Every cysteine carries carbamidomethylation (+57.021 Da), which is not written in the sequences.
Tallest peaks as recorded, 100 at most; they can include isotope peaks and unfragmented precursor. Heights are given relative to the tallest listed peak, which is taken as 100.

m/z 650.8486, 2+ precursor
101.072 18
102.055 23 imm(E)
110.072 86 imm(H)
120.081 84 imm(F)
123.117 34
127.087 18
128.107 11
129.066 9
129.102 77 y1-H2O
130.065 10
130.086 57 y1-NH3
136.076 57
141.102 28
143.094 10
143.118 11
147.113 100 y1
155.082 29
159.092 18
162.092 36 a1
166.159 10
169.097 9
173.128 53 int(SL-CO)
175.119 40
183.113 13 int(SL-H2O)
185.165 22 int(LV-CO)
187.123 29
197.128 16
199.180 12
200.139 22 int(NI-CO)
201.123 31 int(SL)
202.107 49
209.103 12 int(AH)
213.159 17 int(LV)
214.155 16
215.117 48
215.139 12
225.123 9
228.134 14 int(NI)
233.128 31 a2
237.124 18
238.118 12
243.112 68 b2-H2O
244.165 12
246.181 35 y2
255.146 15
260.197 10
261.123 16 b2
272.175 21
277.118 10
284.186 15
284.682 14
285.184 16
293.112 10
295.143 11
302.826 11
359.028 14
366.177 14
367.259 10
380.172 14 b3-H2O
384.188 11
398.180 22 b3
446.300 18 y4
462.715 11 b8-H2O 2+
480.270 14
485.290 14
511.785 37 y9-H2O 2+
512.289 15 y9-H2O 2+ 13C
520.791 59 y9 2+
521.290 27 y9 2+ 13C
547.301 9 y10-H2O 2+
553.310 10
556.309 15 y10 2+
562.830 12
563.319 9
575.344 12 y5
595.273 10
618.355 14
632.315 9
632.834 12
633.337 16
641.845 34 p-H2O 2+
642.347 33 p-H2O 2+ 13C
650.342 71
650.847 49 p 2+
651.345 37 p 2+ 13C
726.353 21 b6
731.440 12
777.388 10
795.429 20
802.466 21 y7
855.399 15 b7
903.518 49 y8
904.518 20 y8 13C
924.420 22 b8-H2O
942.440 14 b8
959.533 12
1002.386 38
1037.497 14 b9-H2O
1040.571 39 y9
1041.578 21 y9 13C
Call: [Acetyl]-FAHTNIESLVK
Reliability: likely, 80%

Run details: Organism: Mus musculus. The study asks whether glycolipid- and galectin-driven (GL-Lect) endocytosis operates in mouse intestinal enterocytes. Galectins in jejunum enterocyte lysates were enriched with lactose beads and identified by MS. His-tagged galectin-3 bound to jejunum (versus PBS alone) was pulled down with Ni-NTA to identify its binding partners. Jejunum enterocyte lysates (Triton X-100/NP40); lactose-agarose pull-down with on-bead trypsin/LysC digestion, or Gal3-His Ni-NTA pull-down, SDS-PAGE band, in-gel digestion, StageTip desalting; nanoLC-MS/MS on Q Exactive HF-X or Orbitrap Fusion. Sample conditions: strain: C57BL/6; material: jejunum enterocytes. Cleaved with trypsin. These are HCD spectra.